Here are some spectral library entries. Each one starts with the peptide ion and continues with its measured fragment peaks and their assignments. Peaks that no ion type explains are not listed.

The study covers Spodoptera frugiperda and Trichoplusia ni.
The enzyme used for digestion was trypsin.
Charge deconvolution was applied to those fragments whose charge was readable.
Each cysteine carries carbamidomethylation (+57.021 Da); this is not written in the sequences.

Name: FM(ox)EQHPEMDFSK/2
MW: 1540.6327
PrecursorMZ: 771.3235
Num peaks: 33
120.081 172 F immonium
129.102 105 y1-H2O
130.087 66 y1-NH3
147.113 131 y1
216.134 44 y2-H2O
227.103 38 internal PE
231.114 81 b2-CH4SO
234.146 205 y2
295.110 158 b2
360.157 44 b3-CH4SO
381.214 187 y3
395.169 53 internal EQH
424.152 65 b3
473.168 65 internal PEMD
488.215 44 b4-CH4SO
496.241 87 y4
552.215 51 b4
620.243 58 internal PEMDF
625.273 162 b5-CH4SO
627.282 100 y5
661.276 124 a5
689.273 194 b5
756.321 57 y6
835.368 67 y7-H2O
853.378 999 y7
972.424 147 y8-H2O
990.439 219 y8
1097.439 148 b9-CH4SO
1101.467 43 y9-NH3
1161.436 141 b9
1244.508 40 b10-CH4SO
1247.542 151 y10
1330.577 65 y11-CH4SO
P(correct): 0.99